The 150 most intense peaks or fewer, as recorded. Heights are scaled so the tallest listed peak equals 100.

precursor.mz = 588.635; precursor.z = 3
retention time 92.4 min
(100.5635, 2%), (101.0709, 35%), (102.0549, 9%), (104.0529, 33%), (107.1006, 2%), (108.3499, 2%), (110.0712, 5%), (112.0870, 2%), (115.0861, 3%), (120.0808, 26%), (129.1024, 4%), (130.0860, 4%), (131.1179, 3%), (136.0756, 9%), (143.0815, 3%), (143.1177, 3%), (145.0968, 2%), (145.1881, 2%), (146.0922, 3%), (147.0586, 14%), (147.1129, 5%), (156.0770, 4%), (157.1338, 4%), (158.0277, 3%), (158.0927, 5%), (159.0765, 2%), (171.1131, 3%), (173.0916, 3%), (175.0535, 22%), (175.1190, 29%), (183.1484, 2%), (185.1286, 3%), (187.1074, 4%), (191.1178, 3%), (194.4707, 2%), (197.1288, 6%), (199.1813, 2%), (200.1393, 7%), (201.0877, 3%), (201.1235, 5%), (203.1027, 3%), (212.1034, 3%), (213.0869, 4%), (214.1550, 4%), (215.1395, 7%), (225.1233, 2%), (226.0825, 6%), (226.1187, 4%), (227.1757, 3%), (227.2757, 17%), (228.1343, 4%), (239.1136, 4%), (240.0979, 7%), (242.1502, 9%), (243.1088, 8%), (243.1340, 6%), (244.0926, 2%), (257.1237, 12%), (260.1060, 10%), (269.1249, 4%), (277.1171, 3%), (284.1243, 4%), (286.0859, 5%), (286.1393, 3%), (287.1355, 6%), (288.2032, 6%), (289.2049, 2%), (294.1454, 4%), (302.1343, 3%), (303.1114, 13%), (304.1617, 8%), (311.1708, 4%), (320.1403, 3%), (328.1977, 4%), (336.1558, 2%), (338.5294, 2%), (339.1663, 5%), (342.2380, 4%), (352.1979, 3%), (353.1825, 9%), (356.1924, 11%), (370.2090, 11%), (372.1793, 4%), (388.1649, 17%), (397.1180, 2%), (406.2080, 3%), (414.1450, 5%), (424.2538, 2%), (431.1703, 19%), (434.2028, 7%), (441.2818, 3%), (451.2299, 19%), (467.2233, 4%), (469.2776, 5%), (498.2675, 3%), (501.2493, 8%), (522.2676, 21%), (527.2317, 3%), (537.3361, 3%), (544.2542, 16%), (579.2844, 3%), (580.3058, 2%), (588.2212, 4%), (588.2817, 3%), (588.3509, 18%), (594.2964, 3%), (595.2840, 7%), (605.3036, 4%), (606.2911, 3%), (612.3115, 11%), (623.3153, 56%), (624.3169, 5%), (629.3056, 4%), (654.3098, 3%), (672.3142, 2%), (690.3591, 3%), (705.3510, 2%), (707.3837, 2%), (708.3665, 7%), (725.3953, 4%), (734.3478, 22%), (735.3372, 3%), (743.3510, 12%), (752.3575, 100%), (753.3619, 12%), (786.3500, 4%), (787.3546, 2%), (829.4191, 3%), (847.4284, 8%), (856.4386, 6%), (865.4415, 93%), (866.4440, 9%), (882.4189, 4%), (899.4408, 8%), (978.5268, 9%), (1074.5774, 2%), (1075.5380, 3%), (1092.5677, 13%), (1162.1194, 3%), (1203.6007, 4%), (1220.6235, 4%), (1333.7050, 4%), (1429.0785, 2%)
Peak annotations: 175.1190 is y1, 304.1617 is y2, 451.2299 is y3, 226.1187 is y3^2+, 522.2676 is y4, 623.3153 is y5, 752.3575 is y6, 865.4415 is y7, 978.5268 is y8, 1092.5677 is y9, 1220.6235 is y10, 1333.7050 is y11, 175.0535 is b1, 303.1114 is b2, 431.1703 is b3, 544.2542 is b4, 672.3142 is b5, 786.3500 is b6, 899.4408 is b7, 158.0927 is y1-NH3, 287.1355 is y2-NH3, 434.2028 is y3-NH3, 605.3036 is y5-H2O, 606.2911 is y5-NH3, 734.3478 is y6-H2O, 735.3372 is y6-NH3, 847.4284 is y7-H2O, 1075.5380 is y9-NH3, 1203.6007 is y10-NH3, 286.0859 is b2-NH3, 414.1450 is b3-NH3, 527.2317 is b4-NH3, 882.4189 is b7-NH3, 147.0586 is a1, 145.0968 is int(TA-CO), 173.0916 is int(TA), 199.1813 is int(II-CO), 200.1393 is int(NI-CO), 214.1550 is int(QL-CO), 215.1395 is int(IE-CO), 225.1233 is int(IE-H2O), 227.1757 is int(II), 228.1343 is int(NI), 242.1502 is int(QL), 243.1088 is int(QN), 243.1340 is int(IE), 257.1237 is int(QQ), 277.1171 is int(FE), 284.1243 is int(ETA-H2O), 302.1343 is int(ETA), 356.1924 is int(LQN), 370.2090 is int(QQL), 469.2776 is int(LQNI), 498.2675 is int(QQLQ), 101.0709 is immonium Q, 102.0549 is immonium E, 104.0529 is immonium M, 112.0870 is immonium R-NH3, 120.0808 is immonium F, 624.3169 is y5 isotope, 753.3619 is y6 isotope, 787.3546 is b6 isotope, 866.4440 is y7 isotope
Proposed peptides:
- (+43.01)-MQQLQNIIETAFER - very likely, 85%
- anything else - long shot, 15%
Measured neutral mass: 1762.883 Da

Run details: Protease for the digest: trypsin. The spectra were recorded with HCD fragmentation.